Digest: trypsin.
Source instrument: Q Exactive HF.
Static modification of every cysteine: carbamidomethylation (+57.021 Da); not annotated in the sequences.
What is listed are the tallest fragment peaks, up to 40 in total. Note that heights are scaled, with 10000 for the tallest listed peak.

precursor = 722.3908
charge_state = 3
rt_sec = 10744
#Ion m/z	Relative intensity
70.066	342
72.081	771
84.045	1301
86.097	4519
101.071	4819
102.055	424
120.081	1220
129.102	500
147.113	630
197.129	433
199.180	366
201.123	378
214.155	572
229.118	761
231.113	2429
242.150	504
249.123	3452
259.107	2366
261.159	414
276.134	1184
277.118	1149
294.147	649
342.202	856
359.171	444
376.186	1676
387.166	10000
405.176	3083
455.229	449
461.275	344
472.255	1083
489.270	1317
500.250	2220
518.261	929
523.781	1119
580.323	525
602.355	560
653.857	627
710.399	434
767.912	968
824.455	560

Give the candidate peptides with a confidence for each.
{"EFQIIDLFLPALKDEVM[Oxidation]K": 0.99}

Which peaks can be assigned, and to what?
70.066 immonium P, 72.081 immonium V, 84.045 immonium E-H2O, 86.097 immonium L/I, 101.071 immonium Q, 102.055 a1, 120.081 immonium F, 129.102 y1-H2O, 147.113 y1, 201.123 internal-ID-CO, 214.155 internal-QI-CO, 229.118 internal-ID, 242.150 internal-QI, 249.123 a2, 259.107 b2-H2O, 261.159 internal-LF, 276.134 internal-FQ, 277.118 b2, 294.147 y2, 342.202 internal-IID, 376.186 y3-NH3, 387.166 b3-H2O, 405.176 b3, 489.270 internal-IDLF, 500.250 b4-H2O, 518.261 b4, 523.781 y9++, 580.323 y10++, 653.857 y11++, 710.399 y12++, 767.912 y13++, 824.455 y14++

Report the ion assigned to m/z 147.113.
It is y1 at m/z 147.113: the last residue (K), charge 1+.

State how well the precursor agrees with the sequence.
Compared with the calculated m/z (722.3903), the error amounts to +0.7 ppm.

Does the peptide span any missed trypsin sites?
1, on the C-terminal side of K13.